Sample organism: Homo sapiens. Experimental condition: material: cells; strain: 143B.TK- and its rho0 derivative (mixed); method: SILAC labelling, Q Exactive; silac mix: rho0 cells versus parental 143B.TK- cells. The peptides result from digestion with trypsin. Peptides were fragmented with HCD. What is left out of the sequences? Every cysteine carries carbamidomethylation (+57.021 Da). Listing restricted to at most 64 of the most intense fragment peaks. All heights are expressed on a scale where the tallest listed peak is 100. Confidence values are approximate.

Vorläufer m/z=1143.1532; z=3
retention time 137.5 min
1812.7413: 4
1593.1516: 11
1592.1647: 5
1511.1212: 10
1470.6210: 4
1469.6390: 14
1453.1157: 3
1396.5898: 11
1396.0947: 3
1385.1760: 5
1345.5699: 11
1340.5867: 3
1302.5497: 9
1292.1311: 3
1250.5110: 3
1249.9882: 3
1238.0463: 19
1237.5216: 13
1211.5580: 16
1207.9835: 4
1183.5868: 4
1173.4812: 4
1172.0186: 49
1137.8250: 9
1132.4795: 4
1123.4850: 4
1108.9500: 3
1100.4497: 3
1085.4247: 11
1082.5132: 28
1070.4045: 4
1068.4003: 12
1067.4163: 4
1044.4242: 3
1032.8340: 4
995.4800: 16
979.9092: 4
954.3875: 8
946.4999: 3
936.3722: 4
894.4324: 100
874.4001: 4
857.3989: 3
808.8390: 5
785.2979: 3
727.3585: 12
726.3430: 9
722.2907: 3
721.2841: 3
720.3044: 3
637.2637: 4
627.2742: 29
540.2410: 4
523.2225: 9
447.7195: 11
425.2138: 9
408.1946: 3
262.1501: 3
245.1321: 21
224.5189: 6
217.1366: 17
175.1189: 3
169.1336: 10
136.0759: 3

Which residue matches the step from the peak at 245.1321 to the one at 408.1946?
The observed gap, 163.0625, agrees with the residue mass of tyrosine (Y), 163.0633.

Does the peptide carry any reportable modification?
The answer is yes: oxidation on M17.

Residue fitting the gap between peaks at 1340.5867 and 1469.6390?
Gap 129.0523: glutamate (E), residue mass 129.0426.

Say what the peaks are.
175.1189	y1 +R
262.1501	y2 +S
425.2138	y3 +Y
540.2410	y4 +D
627.2742	y5 +S
726.3430	y6 +V
894.4324	y8 +PA
447.7195	y8++
995.4800	y9 +T
1082.5132	y10 +S
1211.5580	y11 +E
1340.5867	y12 +E
1469.6390	y13 +E
808.8390	y14++ +M[+15.9949]
1123.4850	y20++
1172.0186	y21++ +P
1237.5216	y22++ +M
1345.5699	y24++ +SE
1396.0947	y25++ +T
1453.1157	y26++ +N
1592.1647	y28++ +YD
245.1321	b2 +LM
408.1946	b3 +Y
523.2225	b4 +D
637.2637	b5 +N
954.3875	b8 +TSE
1085.4247	b9 +M
979.9092	b17++
1044.4242	b18++ +E
1108.9500	b19++ +E
1173.4812	b20++ +E
720.3044	b6-H2O
721.2841	b6-NH3
936.3722	b8-H2O
1067.4163	b9-H2O
1068.4003	b9-NH3
1100.4497	b19-NH3++
1207.9835	b21-H2O++
217.1366	a2
136.0759	Y immonium

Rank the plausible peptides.
LMYDNTSEMPGKEDSIM[+15.9949]EEESTPAVSDYSR (very high)

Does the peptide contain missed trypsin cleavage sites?
Yes; the enzyme missed 1, after K12.